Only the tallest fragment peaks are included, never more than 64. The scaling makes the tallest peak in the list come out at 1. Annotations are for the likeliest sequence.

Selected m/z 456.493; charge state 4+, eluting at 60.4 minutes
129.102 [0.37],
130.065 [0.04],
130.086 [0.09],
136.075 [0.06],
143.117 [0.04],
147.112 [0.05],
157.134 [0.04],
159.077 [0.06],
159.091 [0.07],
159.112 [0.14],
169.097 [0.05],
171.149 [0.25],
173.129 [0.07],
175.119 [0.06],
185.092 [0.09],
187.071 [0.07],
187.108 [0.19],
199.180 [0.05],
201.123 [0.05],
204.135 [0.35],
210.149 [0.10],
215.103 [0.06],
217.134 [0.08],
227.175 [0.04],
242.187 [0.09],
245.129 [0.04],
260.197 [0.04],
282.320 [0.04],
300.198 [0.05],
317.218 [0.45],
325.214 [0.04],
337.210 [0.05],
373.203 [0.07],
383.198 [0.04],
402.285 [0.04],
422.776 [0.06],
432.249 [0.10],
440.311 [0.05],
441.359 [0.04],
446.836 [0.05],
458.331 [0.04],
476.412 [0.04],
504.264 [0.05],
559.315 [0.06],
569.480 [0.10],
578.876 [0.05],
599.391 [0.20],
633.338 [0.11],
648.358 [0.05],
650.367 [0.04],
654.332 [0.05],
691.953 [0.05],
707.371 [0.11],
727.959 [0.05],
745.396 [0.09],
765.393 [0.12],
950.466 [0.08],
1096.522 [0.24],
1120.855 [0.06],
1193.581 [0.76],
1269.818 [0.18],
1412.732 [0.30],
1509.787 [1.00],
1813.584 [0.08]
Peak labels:
| m/z | ion |
|---|---|
| 147.112 | y1+ |
| 260.197 | y2+ |
| 432.249 | y3+ |
| 765.393 | y5+ |
| 383.198 | y5++ |
| 633.338 | y9++ |
| 1412.732 | y10+ |
| 1509.787 | y11+ |
| 129.102 | y1-H2O+ |
| 130.086 | y1-NH3+ |
| 242.187 | y2-H2O+ |
| 171.149 | a2+ |
| 745.396 | internal-PFTRKD |
| 159.091 | Imm-W |
Putative peptide: VVDPFTRKDWFD(cam)IK (prob. 60%); alternatively VVDPFTRKDWFDIK(cam) (prob. 10%); alternatively anything else (prob. 30%)
Precursor neutral mass: 1821.943 Da

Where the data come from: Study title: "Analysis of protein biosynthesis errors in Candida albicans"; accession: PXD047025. The analysed material came from Candida albicans. Sample details: strain: T0; genotype: wild type; material: cells; medium: YPD; time: exponential phase (OD 1.0-1.5). The proteins had been digested by trypsin. The spectra were recorded on Q Exactive.